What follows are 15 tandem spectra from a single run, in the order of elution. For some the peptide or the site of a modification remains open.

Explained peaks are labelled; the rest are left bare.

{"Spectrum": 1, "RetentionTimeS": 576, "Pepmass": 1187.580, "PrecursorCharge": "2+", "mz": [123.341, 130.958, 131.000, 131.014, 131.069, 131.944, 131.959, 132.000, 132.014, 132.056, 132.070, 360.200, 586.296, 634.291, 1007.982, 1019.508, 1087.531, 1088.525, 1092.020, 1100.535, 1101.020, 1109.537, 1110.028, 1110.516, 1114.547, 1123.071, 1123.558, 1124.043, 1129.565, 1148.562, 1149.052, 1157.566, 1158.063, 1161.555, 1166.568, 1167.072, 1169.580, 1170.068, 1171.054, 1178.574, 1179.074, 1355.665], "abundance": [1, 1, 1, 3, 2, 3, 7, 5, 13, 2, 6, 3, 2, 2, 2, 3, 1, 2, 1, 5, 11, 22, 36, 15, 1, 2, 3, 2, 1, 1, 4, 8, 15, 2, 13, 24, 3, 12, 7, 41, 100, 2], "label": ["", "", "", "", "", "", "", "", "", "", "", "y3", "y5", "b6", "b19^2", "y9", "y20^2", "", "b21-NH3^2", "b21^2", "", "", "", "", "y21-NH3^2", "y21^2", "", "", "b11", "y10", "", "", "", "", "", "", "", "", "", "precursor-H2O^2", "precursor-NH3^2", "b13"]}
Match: EAGGYRPGGQRPEGGYRPEGQR, very likely
Mods: none
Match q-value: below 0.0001
Species: Nitratidesulfovibrio vulgaris

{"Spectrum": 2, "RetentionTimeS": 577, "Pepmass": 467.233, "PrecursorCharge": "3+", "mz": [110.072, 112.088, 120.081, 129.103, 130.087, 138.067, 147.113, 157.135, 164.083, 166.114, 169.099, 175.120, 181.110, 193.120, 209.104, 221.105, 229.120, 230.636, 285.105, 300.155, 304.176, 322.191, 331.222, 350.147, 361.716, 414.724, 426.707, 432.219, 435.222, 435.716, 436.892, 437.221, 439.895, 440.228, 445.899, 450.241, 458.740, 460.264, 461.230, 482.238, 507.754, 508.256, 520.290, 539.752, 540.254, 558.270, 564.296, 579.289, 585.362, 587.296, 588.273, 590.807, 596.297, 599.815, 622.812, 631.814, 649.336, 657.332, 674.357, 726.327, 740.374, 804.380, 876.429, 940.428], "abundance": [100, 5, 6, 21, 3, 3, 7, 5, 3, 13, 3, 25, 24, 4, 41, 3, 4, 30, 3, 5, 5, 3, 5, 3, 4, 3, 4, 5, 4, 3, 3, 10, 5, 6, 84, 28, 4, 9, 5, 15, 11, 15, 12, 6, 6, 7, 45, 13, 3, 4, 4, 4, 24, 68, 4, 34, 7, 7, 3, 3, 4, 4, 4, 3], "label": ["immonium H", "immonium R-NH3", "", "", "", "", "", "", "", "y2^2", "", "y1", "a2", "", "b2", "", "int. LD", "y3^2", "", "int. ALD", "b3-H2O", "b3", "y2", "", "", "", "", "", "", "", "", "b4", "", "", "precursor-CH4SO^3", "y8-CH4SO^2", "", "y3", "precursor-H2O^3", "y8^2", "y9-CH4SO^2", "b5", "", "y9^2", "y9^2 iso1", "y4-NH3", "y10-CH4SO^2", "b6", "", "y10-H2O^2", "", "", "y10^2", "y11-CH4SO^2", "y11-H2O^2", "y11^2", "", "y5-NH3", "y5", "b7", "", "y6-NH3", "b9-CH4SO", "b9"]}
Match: HALDAAM(+15.99)VDERR, near certain
Mods: oxidation on M7
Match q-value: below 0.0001
Species: Nitratidesulfovibrio vulgaris

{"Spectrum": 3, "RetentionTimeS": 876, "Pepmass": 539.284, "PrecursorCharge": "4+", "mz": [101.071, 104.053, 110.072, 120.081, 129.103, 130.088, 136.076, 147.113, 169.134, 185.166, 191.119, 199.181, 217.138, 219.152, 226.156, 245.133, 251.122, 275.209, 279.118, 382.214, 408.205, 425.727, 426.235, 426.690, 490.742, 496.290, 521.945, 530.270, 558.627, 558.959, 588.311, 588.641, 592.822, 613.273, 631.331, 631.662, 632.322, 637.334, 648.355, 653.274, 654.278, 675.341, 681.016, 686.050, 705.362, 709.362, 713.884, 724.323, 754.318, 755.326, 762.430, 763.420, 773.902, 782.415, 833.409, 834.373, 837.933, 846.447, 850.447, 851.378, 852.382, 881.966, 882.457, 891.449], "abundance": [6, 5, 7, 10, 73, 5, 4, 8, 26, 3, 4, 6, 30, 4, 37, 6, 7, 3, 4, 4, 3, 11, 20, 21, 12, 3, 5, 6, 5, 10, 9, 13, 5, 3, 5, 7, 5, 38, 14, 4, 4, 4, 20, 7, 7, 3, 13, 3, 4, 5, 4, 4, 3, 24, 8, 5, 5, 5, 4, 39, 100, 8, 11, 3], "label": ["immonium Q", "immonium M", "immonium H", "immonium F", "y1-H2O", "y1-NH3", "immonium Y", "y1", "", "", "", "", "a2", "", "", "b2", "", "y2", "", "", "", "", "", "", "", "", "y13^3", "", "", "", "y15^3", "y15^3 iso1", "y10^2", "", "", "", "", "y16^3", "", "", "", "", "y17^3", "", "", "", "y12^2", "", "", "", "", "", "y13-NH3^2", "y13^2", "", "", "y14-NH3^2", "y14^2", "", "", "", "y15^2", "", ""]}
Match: IMFAQHELGNAYNRPHKK, near certain
Mods: none
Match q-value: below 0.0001
Species: Nitratidesulfovibrio vulgaris

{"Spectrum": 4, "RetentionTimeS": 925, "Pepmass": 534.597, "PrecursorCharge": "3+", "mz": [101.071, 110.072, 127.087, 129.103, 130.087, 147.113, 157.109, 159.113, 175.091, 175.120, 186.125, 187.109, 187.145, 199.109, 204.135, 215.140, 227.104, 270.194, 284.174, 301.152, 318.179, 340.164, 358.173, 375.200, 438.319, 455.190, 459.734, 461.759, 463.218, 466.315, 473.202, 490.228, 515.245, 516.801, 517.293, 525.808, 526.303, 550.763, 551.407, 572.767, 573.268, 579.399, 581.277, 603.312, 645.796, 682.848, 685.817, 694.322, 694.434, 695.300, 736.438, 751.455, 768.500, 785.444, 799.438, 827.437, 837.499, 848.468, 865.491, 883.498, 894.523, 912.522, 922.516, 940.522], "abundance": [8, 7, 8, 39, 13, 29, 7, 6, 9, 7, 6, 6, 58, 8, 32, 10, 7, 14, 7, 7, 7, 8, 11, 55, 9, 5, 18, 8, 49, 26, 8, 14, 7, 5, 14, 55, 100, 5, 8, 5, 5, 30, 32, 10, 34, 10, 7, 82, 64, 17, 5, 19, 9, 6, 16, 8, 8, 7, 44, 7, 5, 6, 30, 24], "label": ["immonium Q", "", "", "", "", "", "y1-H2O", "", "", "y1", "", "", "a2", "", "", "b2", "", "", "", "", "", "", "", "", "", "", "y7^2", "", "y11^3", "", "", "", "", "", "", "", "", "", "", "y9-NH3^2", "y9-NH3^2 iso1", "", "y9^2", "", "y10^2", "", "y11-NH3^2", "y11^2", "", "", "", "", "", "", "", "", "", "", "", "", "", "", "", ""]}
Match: TLPEQDSGEWRQR, very likely
Mods: none
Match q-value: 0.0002
Species: Nitratidesulfovibrio vulgaris
Looks chimeric with: RLPVLDGNGK, charge 2, m/z 534.81; its peaks: y1 147.11, y2 204.14, b2 270.19, y3 318.18, y4 375.20, b4 466.32, y5 490.23, b5 579.40, y6 603.31, b6 694.43, b7 751.46, y8 799.44, b8 865.49, y9 912.52, b9 922.52

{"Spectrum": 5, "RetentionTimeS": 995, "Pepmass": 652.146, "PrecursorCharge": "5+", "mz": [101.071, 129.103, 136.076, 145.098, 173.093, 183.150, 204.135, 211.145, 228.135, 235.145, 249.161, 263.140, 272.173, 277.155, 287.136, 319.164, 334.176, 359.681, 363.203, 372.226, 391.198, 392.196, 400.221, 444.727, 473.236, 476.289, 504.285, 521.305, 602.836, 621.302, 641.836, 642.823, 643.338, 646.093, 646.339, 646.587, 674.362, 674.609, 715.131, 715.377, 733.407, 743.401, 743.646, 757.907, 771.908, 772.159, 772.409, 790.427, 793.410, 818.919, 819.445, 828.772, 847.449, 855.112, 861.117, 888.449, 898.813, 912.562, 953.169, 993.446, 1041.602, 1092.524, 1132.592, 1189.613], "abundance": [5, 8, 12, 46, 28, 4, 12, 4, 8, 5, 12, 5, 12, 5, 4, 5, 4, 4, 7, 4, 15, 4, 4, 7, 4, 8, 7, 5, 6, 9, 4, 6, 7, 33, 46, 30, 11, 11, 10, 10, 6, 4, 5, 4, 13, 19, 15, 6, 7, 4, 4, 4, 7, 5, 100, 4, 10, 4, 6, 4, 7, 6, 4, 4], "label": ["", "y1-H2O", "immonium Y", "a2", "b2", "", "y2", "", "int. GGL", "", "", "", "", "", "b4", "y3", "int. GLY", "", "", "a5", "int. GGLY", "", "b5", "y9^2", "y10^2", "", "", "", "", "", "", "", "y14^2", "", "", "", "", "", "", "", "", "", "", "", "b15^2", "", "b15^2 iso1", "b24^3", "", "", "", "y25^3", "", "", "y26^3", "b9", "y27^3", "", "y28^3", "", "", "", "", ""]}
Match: TAGGLYIPDTAKEKPSRGEVVAAGPGKTADDGK, very likely
Mods: none
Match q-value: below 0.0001
Species: Nitratidesulfovibrio vulgaris

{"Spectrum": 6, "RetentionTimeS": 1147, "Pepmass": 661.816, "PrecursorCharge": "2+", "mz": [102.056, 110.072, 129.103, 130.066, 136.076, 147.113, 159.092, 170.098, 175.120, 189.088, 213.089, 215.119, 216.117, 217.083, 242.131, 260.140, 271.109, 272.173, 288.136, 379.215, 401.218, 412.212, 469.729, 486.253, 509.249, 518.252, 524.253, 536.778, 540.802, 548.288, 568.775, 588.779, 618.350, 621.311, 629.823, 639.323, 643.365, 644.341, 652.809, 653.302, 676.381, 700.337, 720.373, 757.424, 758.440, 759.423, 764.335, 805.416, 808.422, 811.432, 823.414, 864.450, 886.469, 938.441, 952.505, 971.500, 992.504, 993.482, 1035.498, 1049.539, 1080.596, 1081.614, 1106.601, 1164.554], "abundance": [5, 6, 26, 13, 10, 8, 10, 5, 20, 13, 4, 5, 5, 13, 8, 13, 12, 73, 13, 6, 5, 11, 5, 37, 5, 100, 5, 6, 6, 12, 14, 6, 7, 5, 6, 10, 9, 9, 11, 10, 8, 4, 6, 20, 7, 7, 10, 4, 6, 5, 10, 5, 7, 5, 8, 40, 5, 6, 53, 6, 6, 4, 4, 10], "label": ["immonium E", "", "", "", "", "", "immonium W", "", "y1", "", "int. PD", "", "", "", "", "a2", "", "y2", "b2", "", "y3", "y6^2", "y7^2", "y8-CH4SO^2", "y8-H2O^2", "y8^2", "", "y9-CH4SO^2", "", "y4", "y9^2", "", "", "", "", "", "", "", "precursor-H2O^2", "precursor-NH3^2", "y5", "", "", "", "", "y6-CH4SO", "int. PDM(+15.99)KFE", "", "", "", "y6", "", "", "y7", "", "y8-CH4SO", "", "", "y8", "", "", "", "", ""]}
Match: WTPDM(+15.99)KFEPR, near certain
Mods: oxidation on M5
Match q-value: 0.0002
Species: Nitratidesulfovibrio vulgaris

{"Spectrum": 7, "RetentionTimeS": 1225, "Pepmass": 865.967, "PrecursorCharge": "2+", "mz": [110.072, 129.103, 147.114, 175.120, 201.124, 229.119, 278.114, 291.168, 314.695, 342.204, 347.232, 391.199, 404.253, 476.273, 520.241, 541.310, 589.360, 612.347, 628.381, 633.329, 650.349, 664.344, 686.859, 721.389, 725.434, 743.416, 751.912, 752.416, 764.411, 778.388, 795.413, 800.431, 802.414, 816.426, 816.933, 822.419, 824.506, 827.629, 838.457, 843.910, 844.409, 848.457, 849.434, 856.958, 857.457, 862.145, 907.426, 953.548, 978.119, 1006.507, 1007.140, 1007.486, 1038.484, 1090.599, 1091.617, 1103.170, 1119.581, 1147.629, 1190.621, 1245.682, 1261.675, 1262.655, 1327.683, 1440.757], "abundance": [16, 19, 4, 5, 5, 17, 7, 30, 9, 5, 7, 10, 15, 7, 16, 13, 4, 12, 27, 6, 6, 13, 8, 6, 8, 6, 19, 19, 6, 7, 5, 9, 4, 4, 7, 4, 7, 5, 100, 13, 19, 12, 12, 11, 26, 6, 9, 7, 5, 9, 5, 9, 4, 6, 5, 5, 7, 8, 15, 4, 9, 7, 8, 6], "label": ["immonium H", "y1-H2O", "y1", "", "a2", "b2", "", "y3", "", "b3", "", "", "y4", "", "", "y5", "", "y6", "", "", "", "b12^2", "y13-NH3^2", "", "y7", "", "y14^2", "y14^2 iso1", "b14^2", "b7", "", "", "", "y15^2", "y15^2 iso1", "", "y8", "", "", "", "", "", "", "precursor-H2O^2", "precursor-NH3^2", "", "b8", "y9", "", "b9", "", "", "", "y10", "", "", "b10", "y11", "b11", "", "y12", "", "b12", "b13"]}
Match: VELQNGHEVLAHISGK, near certain
Mods: none
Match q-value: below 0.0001
Species: Nitratidesulfovibrio vulgaris

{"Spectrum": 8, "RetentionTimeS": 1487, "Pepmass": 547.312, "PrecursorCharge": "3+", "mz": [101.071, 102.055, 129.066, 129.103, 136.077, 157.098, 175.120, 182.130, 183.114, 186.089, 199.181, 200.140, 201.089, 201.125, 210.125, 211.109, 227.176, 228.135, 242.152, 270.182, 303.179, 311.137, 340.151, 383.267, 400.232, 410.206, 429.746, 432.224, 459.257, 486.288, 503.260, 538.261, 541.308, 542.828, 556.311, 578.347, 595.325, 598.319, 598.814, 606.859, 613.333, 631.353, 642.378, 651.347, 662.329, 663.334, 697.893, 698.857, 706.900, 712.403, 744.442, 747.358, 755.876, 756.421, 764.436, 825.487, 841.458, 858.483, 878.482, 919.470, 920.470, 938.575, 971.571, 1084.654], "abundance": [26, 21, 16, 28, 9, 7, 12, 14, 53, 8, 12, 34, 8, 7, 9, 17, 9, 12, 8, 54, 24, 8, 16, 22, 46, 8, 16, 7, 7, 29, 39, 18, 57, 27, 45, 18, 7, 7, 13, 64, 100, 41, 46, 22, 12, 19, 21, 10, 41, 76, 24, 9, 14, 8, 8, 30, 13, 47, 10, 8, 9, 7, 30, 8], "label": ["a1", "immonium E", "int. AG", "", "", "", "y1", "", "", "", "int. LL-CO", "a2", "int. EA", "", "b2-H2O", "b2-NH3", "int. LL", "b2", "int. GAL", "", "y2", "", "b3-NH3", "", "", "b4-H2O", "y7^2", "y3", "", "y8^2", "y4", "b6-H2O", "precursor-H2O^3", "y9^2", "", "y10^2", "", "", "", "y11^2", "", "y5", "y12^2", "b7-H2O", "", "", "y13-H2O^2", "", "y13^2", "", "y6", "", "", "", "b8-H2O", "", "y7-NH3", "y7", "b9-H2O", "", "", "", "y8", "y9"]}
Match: QVEAGALLNLKAEQR, near certain
Mods: none
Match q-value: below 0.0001
Species: Nitratidesulfovibrio vulgaris
Looks chimeric with: GVLLVGPPGTGK, charge 2, m/z 547.84; its peaks: b2 157.10, b3 270.18, b4 383.27, y5 459.26, y6 556.31, y7 613.33, y8 712.40, y9 825.49, y10 938.58

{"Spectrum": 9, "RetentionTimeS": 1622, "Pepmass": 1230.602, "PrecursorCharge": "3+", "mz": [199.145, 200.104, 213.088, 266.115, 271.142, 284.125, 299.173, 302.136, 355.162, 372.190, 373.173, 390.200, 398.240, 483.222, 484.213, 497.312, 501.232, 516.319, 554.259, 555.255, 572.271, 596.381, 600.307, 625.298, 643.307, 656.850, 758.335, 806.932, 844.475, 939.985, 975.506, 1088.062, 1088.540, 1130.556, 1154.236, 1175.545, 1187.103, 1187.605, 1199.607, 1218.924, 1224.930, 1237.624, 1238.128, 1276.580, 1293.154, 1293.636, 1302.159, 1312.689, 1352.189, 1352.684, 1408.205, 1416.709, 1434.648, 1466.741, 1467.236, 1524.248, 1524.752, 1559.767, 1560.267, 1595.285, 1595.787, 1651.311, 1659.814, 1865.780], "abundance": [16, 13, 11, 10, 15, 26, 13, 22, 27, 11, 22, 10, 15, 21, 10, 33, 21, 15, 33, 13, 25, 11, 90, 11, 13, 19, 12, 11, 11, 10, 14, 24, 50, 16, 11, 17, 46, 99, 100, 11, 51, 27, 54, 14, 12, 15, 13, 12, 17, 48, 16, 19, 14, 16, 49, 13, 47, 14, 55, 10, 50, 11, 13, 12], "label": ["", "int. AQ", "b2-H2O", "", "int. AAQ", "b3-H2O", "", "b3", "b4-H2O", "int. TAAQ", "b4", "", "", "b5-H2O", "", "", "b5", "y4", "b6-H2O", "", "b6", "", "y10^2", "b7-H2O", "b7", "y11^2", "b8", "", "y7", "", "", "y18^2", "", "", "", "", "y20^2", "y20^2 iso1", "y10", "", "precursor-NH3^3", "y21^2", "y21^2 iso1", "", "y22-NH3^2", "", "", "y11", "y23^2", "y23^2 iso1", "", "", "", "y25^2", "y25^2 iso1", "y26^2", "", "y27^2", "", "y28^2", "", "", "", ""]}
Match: ETAAQAADTQTQTPTPEAHEWLIPEEGRDQLQK, very likely
Mods: none
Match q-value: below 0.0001
Species: Nitratidesulfovibrio vulgaris

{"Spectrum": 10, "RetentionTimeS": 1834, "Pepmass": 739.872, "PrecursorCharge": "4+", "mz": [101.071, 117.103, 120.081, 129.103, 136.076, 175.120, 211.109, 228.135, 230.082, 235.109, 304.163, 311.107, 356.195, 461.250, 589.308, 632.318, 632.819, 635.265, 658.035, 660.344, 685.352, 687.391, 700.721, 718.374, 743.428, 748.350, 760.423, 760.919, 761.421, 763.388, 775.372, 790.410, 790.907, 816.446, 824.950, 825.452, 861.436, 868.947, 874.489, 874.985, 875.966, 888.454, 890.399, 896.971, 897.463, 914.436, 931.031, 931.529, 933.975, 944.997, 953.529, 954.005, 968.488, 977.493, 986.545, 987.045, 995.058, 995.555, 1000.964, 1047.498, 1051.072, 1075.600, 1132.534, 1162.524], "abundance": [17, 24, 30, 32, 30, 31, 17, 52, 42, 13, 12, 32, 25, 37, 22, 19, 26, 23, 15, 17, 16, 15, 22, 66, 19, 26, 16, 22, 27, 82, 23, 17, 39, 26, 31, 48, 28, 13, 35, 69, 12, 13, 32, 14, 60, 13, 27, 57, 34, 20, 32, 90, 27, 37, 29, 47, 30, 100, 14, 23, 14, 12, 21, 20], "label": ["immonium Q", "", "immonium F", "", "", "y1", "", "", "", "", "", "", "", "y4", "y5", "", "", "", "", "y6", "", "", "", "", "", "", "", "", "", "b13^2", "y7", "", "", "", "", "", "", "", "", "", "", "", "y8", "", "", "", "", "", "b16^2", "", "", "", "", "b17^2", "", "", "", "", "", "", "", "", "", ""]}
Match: MQMRPIDLTDRPAPPFSLDDAQGTQR, very likely
Mods: none
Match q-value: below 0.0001
Species: Nitratidesulfovibrio vulgaris
Looks chimeric with: IGFDGELIDTDER, charge 2, m/z 740.35; its peaks: y2 304.16, y5 635.27, y6 748.35, y7 861.44, y9 1047.50, y10 1162.52

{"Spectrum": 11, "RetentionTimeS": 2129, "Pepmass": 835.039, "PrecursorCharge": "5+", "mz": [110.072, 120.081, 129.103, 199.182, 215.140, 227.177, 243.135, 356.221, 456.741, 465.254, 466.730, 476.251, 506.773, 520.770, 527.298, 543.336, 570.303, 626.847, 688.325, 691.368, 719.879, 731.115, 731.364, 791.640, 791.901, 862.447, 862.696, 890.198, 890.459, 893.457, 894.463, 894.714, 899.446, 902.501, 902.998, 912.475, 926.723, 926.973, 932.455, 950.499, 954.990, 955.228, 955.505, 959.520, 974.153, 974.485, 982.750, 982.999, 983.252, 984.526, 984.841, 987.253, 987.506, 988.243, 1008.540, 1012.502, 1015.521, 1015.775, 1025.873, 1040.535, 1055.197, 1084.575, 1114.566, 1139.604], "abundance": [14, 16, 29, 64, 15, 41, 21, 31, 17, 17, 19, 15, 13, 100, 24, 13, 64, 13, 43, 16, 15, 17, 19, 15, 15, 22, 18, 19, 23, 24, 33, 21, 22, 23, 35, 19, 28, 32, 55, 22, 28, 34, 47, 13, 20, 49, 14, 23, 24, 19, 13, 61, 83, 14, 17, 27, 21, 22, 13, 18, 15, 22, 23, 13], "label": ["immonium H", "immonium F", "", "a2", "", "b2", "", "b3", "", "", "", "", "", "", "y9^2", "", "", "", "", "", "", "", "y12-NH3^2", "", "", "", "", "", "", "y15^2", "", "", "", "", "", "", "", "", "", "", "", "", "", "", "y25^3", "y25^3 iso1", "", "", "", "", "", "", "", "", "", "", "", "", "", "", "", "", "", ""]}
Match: ILELEQAVIKNPQDADAWTHLGHLYFDTHQAKEAIR, toss-up

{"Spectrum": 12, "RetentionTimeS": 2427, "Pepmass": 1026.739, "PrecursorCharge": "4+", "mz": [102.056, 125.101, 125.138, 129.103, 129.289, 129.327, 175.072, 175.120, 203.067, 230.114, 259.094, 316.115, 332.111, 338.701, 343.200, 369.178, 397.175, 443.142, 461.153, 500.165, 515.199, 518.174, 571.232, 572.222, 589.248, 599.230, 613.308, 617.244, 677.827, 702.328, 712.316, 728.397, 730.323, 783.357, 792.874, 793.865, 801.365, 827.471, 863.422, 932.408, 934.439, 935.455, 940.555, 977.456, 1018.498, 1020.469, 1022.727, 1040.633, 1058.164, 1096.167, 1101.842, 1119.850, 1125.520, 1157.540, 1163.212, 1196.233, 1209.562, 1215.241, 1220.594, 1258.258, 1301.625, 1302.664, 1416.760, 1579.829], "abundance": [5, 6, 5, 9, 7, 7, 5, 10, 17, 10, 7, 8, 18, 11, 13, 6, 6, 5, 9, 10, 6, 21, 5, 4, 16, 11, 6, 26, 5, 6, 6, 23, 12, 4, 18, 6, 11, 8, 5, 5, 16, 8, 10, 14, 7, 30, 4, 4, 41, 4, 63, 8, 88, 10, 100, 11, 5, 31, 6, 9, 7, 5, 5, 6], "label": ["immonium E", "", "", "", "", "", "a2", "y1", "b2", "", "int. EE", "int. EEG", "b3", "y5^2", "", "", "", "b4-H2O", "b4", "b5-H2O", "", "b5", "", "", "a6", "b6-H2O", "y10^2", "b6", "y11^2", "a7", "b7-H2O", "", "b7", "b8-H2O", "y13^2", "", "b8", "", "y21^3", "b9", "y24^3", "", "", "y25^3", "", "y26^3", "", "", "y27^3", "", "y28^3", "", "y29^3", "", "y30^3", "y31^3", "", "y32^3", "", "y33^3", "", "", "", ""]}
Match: SDEEGVLAMLEEGGVAHRFYLTDTEESSYPDRTLMR, very likely
Mods: none
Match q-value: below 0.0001
Species: Nitratidesulfovibrio vulgaris

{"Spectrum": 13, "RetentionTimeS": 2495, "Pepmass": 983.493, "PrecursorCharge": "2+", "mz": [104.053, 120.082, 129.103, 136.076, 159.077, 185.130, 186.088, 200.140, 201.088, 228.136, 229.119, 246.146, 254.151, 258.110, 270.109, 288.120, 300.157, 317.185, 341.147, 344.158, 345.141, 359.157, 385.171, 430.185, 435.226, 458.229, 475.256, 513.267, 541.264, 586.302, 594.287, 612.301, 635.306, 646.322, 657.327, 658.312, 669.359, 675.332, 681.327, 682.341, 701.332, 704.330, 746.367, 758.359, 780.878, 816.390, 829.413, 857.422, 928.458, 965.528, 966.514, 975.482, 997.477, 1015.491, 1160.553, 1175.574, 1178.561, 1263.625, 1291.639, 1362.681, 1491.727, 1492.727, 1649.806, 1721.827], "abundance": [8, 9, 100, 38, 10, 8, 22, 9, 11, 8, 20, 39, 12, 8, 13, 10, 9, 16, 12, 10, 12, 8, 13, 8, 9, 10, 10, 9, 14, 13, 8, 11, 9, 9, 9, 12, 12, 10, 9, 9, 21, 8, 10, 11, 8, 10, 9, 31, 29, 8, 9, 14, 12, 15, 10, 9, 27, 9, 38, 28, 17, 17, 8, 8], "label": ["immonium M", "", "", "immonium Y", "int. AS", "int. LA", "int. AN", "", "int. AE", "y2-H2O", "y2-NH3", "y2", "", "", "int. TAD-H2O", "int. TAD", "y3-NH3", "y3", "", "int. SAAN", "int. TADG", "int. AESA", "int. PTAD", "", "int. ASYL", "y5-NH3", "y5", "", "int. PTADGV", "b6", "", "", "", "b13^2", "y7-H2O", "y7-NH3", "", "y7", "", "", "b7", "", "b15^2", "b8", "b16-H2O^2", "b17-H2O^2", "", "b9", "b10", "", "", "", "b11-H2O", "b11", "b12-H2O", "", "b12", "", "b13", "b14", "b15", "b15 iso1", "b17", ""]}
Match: GMKPTADGVASYLAESAANL, near certain
Mods: none
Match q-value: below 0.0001
Species: Nitratidesulfovibrio vulgaris

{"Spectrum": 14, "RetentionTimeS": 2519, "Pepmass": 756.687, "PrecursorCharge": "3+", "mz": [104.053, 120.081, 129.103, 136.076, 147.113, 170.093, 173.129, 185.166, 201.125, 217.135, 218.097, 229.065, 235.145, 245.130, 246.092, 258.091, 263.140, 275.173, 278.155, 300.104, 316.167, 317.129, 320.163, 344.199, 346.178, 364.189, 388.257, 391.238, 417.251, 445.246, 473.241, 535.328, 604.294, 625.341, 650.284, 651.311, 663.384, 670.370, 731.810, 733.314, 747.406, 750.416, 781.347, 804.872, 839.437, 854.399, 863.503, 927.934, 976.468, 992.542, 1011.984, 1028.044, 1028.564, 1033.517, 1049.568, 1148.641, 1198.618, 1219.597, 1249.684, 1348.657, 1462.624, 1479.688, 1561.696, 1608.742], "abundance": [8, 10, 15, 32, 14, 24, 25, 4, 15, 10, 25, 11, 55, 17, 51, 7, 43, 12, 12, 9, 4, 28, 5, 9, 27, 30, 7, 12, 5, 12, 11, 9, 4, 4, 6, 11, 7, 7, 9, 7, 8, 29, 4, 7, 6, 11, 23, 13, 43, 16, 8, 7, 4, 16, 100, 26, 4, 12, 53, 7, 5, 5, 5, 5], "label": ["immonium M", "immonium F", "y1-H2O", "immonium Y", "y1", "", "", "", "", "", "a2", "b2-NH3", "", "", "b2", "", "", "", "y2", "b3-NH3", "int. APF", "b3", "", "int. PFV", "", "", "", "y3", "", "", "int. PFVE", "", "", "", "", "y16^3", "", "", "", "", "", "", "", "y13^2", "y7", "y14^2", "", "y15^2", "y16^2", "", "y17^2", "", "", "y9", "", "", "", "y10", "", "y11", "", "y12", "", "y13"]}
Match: NMAPFVEMEWGHDAYVLMK, near certain
Mods: none
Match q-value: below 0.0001
Species: Nitratidesulfovibrio vulgaris

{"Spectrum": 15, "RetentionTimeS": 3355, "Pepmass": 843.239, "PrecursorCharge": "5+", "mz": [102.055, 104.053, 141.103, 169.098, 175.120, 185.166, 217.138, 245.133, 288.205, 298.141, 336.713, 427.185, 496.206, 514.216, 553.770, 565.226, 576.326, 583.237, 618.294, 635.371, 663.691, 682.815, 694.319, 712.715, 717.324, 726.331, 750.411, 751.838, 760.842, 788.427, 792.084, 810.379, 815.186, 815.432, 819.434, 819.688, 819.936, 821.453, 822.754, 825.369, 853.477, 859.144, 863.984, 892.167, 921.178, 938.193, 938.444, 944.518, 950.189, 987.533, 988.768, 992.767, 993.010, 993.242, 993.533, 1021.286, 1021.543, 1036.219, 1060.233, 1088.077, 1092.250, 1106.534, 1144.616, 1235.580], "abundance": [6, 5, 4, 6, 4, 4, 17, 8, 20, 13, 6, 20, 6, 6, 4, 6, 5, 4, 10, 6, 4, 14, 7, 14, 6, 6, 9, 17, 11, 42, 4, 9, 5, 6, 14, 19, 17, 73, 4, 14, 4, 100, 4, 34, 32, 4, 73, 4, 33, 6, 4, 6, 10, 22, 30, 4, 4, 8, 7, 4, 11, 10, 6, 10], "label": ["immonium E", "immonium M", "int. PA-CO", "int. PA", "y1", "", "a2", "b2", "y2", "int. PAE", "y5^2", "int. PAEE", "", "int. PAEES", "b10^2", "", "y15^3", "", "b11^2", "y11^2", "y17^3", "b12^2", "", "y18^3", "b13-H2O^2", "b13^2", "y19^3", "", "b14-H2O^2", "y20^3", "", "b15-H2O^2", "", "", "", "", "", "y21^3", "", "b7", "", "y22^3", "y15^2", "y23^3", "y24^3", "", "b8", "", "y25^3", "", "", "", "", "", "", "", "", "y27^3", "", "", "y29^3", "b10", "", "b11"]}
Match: MLAENHEIPAEESSVIVNLFFDSVRDALLQGDRVEIR, near certain
Mods: none
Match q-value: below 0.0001
Species: Nitratidesulfovibrio vulgaris

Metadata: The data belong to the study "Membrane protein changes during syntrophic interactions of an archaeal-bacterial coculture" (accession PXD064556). The study's record names Nitratidesulfovibrio vulgaris str. Hildenborough and Methanococcus maripaludis S2. Sample conditions: material: whole cells; medium: CCMA medium, anaerobic, 37 °C; time: stationary phase. Proteins were proteolysed with trypsin. Spectra were recorded on Orbitrap Exploris 480 using HCD fragmentation.